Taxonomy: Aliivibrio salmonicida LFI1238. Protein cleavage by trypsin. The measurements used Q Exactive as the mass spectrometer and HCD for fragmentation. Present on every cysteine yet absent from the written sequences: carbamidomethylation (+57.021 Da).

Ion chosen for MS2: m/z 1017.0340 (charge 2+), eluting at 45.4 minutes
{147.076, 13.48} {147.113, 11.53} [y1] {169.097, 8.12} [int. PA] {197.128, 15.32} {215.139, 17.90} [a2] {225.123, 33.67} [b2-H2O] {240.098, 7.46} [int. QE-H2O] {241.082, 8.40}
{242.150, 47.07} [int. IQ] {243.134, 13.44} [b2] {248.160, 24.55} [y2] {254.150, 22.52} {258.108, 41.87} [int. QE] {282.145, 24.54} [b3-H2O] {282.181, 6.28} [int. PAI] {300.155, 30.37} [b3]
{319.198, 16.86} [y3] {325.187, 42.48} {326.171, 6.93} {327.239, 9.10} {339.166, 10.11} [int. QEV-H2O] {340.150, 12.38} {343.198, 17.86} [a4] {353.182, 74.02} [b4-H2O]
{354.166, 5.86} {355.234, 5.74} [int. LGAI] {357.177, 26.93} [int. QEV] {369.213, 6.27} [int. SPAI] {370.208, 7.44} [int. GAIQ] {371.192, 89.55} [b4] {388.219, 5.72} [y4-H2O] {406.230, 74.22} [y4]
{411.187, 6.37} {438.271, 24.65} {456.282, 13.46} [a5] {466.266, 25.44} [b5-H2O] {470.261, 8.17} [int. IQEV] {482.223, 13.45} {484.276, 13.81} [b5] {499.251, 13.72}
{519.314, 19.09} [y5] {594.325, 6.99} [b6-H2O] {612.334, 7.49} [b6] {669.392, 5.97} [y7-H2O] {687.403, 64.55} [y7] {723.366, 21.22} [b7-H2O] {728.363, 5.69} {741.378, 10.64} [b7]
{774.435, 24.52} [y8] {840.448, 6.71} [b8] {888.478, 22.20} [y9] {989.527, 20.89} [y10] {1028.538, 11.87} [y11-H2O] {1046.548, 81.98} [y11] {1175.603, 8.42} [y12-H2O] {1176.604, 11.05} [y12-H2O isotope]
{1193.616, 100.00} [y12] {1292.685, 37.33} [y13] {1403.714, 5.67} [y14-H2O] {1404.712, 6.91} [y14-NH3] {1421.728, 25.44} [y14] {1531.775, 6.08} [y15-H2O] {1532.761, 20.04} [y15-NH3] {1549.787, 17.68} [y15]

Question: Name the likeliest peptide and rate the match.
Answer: ELGAIQEVFGTNSPAISATK, probability 99%

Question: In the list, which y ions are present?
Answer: y1, y2, y3, y4, y5, y7, y8, y9, y10, y11, y12, y13, y14 and y15.

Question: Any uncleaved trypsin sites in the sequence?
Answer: No.

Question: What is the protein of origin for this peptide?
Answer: 3-oxoacyl-[acyl-carrier-protein] synthase 1 (fabB, B6EIW2), residues 306 to 325.

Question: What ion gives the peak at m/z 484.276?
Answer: Assignment for m/z 484.276: b5, i.e. the first 5 residues (ELGAI), charge 1+.